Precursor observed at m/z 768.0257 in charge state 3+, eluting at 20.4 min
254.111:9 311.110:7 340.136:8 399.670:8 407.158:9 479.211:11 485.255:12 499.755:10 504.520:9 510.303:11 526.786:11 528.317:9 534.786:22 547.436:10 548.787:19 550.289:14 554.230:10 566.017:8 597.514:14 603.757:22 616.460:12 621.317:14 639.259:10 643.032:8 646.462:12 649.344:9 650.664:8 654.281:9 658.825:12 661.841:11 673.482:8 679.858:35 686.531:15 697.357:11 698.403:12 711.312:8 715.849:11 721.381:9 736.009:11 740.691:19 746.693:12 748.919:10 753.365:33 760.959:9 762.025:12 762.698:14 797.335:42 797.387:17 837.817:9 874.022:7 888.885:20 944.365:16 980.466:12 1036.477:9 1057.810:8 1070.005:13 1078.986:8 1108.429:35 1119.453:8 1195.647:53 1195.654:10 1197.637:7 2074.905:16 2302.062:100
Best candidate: VKDGKPQDEVVYM[Oxidation]SAM[Oxidation]EESK
Probability: 90%
Modified residues: oxidation on M13 and oxidation on M16; Chemical formula: C96H156N24O37S2; Precursor mass error: +2.1 ppm; Matched intensity: 43%; Backbone bonds with an ion: 7 of 19; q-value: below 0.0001; Source protein: DNA-directed RNA polymerase subunit beta (rpoB, B8GZW7); Location: 602-621; Species: Caulobacter vibrioides; Residues whose order the peaks leave open: V1-K2, D3-K5, P6-V10, S14-A15, M16-K20
Marked peaks:
- b(5)-H2O, 510.303
- b(5), 528.317
- b(10)²⁺, 548.787
- y(9)²⁺, 554.230
- y(10)²⁺, 603.757
- y(5), 639.259
- b(12)²⁺, 679.858
- precursor-CH4SO³⁺, 746.693
- b(13)²⁺, 753.365
- precursor-H2O³⁺, 762.025
- y(7), 797.335
- y(8), 944.365
- b(9)-NH3, 980.466
- b(11), 1195.647
- y(18), 2074.905
- precursor, 2302.062

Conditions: Sample organism: Caulobacter vibrioides NA1000. Conditions of this sample: strain: NA1000; material: whole cells. The enzyme used for digestion was trypsin. Instrument = timsTOF Pro.